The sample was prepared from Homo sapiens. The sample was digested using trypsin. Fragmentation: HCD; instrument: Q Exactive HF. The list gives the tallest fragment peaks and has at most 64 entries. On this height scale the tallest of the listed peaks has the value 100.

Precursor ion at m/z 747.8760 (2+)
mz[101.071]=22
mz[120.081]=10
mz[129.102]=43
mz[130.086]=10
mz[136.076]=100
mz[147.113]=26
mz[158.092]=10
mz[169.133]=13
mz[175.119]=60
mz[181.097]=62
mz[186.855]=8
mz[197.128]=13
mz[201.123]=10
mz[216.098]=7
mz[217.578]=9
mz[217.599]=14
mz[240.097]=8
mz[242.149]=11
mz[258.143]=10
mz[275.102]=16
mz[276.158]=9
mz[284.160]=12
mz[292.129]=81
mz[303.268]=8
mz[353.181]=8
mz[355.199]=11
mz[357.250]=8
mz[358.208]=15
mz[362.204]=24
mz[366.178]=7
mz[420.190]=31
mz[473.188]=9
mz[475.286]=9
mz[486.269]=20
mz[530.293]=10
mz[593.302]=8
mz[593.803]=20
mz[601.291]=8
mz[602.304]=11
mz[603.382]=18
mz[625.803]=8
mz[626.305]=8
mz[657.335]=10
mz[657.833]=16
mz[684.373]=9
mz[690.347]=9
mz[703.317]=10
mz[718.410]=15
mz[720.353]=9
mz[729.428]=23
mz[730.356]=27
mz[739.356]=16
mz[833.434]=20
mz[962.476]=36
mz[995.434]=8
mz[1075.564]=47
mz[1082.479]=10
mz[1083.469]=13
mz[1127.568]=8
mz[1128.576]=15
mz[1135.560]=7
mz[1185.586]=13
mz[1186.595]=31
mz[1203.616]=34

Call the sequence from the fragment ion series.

The 2+ precursor at m/z 747.8760 corresponds to a neutral mass of 1493.737 Da.

Here is the y series, read from the C-terminus and starting from water plus a proton (19.018):
y1 147.113: +128.095 = K
y3 362.204: +215.091 = a gap that fits N + T, or Q + S (order open)
y4 475.286: +113.082 = L/I
y5 603.382: +128.096 = K
y6 718.410: +115.028 = D
y7 833.434: +115.024 = D
y8 962.476: +129.042 = E
y9 1075.564: +113.088 = L/I
y10 1203.616: +128.052 = Q
From the end of the y ladder to the whole peptide (MH+): 291.13 = a gap that fits Q + Y (order open)

b series, read from the N-terminus, beginning at a proton (1.007):
b2 292.129: +291.122 = a gap that fits Q + Y (order open)
b3 420.190: +128.061 = Q

From these steps alone: (291.122 Da)QLEDDKL(215.091 Da)K. Any L could be I.

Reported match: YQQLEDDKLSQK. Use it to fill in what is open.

Gap 291.122 -> YQ (291.122)
Gap 215.091 -> SQ (215.091)
The whole peptide comes to 1493.736 Da, against 1493.737 measured.

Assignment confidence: 0.99
Fragment ions: 101.071: imm. Q | 129.102: y1-H2O | 130.086: y1-NH3 | 136.076: imm. Y | 147.113: y1 | 201.123: internal-LS | 216.098: internal-SQ | 242.149: internal-QL | 258.143: y2-NH3 | 275.102: b2-NH3 | 292.129: b2 | 362.204: y3 | 420.190: b3 | 473.188: internal-LEDD | 475.286: y4 | 593.302: y10-H2O++ | 593.803: y10-NH3++ | 603.382: y5 | 657.335: y11-H2O++ | 657.833: y11-NH3++ | 718.410: y6 | 739.356: parent-NH3++ | 833.434: y7 | 962.476: y8 | 1075.564: y9 | 1186.595: y10-NH3 | 1203.616: y10